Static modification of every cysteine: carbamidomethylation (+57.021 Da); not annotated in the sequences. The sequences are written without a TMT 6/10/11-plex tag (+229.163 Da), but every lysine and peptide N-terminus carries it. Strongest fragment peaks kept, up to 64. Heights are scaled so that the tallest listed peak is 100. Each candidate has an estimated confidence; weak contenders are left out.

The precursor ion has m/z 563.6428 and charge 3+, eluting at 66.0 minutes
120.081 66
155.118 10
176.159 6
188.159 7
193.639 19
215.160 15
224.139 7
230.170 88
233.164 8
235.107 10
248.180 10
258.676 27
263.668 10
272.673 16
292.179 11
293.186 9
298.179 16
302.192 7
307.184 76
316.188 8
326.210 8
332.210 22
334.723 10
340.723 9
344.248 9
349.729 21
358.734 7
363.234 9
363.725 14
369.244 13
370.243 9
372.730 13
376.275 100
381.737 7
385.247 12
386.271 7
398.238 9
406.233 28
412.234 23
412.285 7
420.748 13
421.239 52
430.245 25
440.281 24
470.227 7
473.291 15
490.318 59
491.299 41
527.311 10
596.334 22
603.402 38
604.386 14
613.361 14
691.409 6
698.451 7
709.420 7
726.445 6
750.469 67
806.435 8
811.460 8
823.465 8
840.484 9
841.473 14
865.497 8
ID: RASLS[+79.9663]DIGFGK
Estimated confidence: leaning, 65%
Also possible: RASS[+79.9663]LDIGFGK - doubtful, 15%; RAS[+79.9663]LSDIGFGK - doubtful, 10%; RASLS[+79.9663]DIFGGK - doubtful, 5%
Measured neutral mass: 1687.907 Da
Ions assigned, taking the likeliest candidate: Imm-F 120.081; b1++ 193.639; whole tag 230.170; b3-H2O++ 263.668; b3++ 272.673; b5-H3PO4++ 363.725; y1 376.275; b1 386.271; b6-H3PO4++ 421.239; b2-NH3 440.281; b6++ 470.227; b3-NH3 527.311; b5-H3PO4 726.445; y5 750.469; b6-H3PO4 841.473; y6 865.497

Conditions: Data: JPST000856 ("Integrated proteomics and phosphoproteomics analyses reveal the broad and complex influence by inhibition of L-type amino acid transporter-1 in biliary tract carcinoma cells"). The biological material was derived from Homo sapiens. Sample details: strain: KKU-213; material: biliary tract cancer cells; extract: IMAC phosphopeptide enrichment. For digestion, trypsin was used. Measured on Q Exactive.